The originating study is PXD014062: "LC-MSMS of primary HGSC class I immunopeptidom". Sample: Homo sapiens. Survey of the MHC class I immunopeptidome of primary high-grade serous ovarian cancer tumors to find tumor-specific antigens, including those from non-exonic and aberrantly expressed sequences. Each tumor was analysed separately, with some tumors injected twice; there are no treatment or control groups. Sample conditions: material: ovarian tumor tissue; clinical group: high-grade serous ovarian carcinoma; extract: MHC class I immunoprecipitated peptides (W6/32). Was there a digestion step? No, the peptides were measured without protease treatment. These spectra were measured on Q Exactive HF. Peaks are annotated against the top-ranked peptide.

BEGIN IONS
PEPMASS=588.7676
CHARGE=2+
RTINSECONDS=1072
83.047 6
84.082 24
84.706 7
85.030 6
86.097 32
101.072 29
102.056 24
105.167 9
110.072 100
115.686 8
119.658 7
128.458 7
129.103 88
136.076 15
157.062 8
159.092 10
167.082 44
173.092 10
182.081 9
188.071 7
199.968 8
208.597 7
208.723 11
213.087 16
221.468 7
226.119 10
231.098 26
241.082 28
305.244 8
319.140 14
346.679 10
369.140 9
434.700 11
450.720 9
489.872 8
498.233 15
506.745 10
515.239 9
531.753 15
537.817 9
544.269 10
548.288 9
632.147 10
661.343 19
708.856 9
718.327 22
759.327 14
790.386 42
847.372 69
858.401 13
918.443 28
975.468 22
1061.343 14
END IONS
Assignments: {"y_1 +Y": 182.08, "y_2 +H": 319.14, "y_5 +SRV": 661.34, "y_6 +E": 790.39, "y_7 +Q": 918.44, "b_6": 759.33, "b_7 +V": 858.40, "b_8++ +H": 498.23, "y_7-H2O++": 450.72, "y_8-H2O++": 515.24, "b_2-H2O": 241.08, "b_3-H2O": 369.14, "a_1": 102.06, "a_2": 231.10, "Q immonium": 101.07, "H immonium": 110.07, "Y immonium": 136.08}
Hits: {"EEQESRVHY": "firm"}
PTMs: none | Elemental formula: C49H73N15O19 | Precursor error: -0.1 ppm | Bond coverage: 6 of 8 | Measured neutral mass: 1175.521 Da